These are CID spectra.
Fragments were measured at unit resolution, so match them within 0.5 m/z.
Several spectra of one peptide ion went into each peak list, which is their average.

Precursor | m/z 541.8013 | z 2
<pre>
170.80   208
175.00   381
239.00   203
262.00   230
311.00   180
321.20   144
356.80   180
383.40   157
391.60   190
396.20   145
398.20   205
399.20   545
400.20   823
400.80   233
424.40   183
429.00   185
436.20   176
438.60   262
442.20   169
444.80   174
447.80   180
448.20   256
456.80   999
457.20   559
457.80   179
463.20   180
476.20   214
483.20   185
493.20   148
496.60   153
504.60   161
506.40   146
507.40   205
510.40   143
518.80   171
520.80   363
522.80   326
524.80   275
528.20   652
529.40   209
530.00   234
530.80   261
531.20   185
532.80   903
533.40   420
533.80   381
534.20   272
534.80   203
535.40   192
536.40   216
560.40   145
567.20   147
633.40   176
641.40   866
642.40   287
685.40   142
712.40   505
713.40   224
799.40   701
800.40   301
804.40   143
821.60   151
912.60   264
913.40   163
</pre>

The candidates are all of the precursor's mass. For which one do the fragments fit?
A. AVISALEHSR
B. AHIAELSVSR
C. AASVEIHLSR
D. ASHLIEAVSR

AVISALEHSR, labeled A. Matched b and y ions: 16 for A, 5 for B, 5 for C and 6 for D.

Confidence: confident
Fragment matches: 175.00 [y1+] | 262.00 [y2+] | 321.20 [y5++] | 356.80 [y6++] | 399.20 [y3+] | 400.20 [y7++] | 442.20 [b5+] | 456.80 [y8++] | 506.40 [y9++] | 528.20 [y4+] | 532.80 [parent-H2O++] | 641.40 [y5+] | 642.40 [y5+ 13C] | 712.40 [y6+] | 713.40 [y6+ 13C] | 799.40 [y7+] | 800.40 [y7+ 13C] | 821.60 [b8+] | 912.60 [y8+] | 913.40 [y8+ 13C]